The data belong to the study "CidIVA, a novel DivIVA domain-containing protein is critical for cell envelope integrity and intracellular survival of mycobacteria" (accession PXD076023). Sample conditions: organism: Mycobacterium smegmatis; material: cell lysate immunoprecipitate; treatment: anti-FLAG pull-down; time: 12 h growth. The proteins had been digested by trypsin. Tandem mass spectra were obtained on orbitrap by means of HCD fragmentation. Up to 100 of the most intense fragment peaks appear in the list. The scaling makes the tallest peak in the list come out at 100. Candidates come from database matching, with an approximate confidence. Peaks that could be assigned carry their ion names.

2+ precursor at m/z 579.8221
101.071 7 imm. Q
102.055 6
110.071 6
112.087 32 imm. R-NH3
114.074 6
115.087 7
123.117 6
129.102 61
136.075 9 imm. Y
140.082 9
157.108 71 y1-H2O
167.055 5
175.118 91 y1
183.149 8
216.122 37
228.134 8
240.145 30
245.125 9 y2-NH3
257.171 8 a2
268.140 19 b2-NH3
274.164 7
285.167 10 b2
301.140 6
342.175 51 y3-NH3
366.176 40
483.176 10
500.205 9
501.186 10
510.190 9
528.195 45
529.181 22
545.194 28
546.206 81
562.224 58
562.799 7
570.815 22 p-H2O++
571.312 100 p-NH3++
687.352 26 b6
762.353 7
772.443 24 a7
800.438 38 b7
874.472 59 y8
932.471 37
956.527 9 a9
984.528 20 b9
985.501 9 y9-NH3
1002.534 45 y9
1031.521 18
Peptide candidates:
  RQPYAALPSR (almost certain)
Calculated monoisotopic mass: 1157.6305 Da
Precursor mass error: -0.8 ppm
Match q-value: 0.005
Measured neutral mass: 1157.630 Da
Order not fixed by the main ion series: P3-A6, P8-S9